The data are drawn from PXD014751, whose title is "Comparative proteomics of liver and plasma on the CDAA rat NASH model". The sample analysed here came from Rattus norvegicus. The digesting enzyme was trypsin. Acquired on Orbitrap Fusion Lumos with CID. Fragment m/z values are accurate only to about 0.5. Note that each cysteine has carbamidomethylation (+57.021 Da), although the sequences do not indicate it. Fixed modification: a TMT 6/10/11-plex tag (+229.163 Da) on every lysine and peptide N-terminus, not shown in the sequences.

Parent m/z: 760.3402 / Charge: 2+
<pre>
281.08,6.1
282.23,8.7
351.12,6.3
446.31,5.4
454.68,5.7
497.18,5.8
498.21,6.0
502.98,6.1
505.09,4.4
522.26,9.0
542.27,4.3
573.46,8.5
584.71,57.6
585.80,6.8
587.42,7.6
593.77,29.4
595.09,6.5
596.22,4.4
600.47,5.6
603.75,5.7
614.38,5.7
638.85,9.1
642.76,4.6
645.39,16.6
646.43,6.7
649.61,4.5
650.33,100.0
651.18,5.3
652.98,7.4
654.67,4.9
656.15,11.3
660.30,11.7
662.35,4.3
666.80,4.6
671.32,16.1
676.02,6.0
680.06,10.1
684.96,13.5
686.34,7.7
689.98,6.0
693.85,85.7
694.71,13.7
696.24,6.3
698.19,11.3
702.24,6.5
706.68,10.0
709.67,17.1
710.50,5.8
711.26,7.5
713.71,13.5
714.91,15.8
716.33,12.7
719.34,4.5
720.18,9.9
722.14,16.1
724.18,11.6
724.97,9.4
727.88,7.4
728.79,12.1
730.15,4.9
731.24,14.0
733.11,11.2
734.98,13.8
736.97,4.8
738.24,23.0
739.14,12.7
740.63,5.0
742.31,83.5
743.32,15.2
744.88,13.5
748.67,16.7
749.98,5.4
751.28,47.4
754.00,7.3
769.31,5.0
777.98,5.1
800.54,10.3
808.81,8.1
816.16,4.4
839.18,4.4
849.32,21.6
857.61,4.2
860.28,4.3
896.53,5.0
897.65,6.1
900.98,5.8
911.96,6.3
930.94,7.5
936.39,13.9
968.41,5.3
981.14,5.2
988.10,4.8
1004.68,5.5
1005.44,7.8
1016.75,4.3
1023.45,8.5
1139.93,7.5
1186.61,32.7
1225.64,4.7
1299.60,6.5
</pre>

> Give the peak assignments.
584.71 → y5
751.28 → precursor-H2O²⁺
1186.61 → b8
849.32 → b5
671.32 → y6
936.39 → b6
1023.45 → b7
1005.44 → b7-H2O
587.42 → b3
585.80 → y5 M+1
702.24 → b4
1299.60 → b9
497.18 → y4

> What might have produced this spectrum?
DNQDFSSYLSD
Match probability: 0.99
Other candidates: -